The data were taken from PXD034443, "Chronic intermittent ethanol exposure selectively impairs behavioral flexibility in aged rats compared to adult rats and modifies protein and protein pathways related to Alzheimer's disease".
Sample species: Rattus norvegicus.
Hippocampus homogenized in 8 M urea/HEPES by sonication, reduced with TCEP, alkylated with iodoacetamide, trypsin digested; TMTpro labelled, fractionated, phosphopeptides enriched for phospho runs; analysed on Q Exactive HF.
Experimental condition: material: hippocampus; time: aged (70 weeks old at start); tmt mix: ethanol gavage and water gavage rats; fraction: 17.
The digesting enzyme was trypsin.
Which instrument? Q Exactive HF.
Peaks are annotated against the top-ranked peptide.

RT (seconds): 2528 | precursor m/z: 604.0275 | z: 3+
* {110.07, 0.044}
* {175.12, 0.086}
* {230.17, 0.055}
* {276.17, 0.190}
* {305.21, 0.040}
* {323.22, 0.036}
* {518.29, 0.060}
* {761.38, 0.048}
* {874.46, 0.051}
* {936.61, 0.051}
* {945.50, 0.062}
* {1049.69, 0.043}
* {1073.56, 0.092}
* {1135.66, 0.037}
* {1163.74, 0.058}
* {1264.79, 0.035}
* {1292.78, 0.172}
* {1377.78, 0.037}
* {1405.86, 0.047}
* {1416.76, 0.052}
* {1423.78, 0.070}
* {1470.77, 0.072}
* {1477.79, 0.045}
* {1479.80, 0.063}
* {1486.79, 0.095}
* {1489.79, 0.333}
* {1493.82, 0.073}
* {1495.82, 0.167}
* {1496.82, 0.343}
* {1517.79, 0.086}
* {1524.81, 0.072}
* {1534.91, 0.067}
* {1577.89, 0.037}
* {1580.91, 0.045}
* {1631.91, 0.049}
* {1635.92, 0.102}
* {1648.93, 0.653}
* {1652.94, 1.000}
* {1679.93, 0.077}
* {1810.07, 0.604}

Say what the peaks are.
175.12 y1
276.17 y2
518.29 y4
761.38 y6
874.46 y7
945.50 y8
1073.56 y9
936.61 b3
1049.69 b4
1163.74 b5
1292.78 b6
1405.86 b7
1534.91 b8
1264.79 a6
1810.07 parent
305.21 tag ion

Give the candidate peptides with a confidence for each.
(tmtpro)-K(tmtpro)QALNEIETR
Assignment confidence: secure
Also possible: nothing close

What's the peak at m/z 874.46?
m/z 874.46 is y7: the last 7 residues (LNEIETR), charge 1+.